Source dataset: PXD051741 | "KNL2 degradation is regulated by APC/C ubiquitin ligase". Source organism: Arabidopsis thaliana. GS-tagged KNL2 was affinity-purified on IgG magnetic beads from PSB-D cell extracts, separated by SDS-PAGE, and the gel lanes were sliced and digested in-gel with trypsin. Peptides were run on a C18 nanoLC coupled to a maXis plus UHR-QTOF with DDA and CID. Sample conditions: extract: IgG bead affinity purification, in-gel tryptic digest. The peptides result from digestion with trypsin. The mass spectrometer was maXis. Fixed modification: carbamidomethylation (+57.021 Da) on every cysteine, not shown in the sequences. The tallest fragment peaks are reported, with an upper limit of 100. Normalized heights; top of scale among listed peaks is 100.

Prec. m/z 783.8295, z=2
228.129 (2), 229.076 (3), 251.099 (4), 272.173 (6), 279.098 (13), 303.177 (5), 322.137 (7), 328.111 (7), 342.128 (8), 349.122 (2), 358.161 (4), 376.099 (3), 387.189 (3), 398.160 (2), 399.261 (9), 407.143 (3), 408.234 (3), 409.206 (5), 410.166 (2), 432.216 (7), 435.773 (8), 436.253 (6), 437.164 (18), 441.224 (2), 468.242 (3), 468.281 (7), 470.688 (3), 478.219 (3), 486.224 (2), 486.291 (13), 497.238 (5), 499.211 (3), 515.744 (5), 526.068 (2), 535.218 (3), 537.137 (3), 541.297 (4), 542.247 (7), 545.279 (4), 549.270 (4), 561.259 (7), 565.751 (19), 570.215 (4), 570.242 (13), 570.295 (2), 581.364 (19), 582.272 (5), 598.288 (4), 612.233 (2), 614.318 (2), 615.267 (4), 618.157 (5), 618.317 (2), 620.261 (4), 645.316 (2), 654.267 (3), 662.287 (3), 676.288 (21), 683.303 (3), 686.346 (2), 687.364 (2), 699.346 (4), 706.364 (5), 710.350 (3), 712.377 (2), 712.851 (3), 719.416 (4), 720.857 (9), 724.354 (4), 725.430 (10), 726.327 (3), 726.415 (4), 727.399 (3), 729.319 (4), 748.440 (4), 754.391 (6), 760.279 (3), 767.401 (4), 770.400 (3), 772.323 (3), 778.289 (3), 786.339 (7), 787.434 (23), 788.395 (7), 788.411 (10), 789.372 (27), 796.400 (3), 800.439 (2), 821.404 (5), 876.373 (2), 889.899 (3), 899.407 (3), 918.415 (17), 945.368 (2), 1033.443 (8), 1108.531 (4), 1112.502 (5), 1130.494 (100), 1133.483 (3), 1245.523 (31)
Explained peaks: 279.098 int. YD, 303.177 y2, 322.137 b3, 328.111 int. DPD, 342.128 int. PDE, 358.161 int. DEI, 432.216 y3, 437.164 b4, 561.259 y4, 565.751 y9(2+), 570.242 int. PDEID, 676.288 y5, 760.279 b7-18, 778.289 b7, 789.372 y6, 918.415 y7, 1033.443 y8, 1130.494 y9, 1245.523 y10
Likeliest peptide: SAYDPDEIDEEQR
Estimated confidence: 0.99
Modifications: none
Mass error: -2.4 ppm
Matched intensity: 47%
Bonds covered: 9 of 12
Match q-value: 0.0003
Residues whose order the peaks leave open: S1-Y3, Q12-R13